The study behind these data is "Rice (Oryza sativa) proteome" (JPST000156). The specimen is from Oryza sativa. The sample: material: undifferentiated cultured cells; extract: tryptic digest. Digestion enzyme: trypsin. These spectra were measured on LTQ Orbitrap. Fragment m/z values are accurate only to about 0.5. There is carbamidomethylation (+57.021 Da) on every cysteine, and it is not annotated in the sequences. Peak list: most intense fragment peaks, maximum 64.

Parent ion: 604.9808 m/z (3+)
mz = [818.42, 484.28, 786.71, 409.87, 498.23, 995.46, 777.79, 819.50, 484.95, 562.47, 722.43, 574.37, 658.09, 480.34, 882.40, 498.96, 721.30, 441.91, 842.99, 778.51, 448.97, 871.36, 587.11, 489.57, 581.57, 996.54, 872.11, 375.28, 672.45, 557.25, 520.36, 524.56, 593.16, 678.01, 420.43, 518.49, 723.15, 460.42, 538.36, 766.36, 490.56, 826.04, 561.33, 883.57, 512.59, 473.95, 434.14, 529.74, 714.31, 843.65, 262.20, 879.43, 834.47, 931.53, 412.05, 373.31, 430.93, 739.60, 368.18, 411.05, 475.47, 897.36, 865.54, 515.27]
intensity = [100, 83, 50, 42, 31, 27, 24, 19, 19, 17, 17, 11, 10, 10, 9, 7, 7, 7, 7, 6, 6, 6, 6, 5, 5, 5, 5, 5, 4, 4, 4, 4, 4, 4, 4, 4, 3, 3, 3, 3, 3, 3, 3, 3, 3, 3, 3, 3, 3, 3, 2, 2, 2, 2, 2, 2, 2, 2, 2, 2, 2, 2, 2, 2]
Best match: AGIQEVHFLPFNPTDK
Chance of being right: 99%
Modified residues: none
Formula: C84H125N21O24
Monoisotopic mass: 1811.9206 Da
Precursor error: -0.0 ppm
Share of listed intensity explained: 61%
Cleavages seen: 10 of 15
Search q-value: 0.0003
Measured neutral mass: 1811.921 Da
Residues the ladder does not order: V6-F8, N12-T14, D15-K16
Peak identities: y2 262.20 | y5 574.37 | y6 721.30 | y7 818.42 | y7++ 409.87 | y8 931.53 | y11++ 658.09 | y12++ 722.43 | y13++ 786.71 | y14++ 842.99 | y14+++ 562.47 | y15++ 871.36 | b8 882.40 | b9 995.46 | b9++ 498.23 | y5-NH3 557.25 | y13-NH3++ or y13-H2O++ 777.79 | y7 isotope 819.50 | b8 isotope 883.57 | b9 isotope 996.54